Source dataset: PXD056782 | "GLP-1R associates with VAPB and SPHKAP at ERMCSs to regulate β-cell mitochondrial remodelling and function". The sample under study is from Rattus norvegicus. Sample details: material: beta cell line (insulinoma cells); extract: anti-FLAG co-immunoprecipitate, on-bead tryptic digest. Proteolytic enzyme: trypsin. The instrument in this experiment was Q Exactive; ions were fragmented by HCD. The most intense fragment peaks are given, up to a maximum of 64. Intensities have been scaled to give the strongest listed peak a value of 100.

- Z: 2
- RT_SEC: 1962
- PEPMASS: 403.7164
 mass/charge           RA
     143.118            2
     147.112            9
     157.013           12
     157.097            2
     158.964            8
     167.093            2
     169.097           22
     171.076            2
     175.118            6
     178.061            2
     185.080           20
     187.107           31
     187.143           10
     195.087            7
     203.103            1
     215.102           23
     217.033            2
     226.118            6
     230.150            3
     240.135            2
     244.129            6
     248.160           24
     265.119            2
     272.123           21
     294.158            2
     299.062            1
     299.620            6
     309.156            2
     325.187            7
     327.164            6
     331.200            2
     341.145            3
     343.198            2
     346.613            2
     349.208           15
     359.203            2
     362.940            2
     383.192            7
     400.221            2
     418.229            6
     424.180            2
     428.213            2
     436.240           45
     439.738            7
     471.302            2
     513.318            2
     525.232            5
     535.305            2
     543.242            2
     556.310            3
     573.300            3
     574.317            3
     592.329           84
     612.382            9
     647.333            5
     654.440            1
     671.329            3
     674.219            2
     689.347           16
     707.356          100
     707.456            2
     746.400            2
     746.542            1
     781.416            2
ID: VDGVSTTK
P(correct): 99%
Mods: none
Elemental formula: C33H59N9O14
Theoretical neutral mass: 805.4181 Da
Cleavages seen: 7 of 7
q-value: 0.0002
Source protein: Eukaryotic translation initiation factor 4B (Eif4b, Q5RKG9)
Location: 530-537
Measured neutral mass: 805.418 Da
Labelled peaks:
147.112	y1 +K
248.160	y2 +T
349.208	y3 +T
436.240	y4 +S
535.305	y5 +V
592.329	y6 +G
707.356	y7 +D
215.102	b2 +VD
272.123	b3 +G
230.150	y2-H2O
331.200	y3-H2O
418.229	y4-H2O
574.317	y6-H2O
689.347	y7-H2O
187.107	a2
244.129	a3
157.097	int GV
203.103	int TT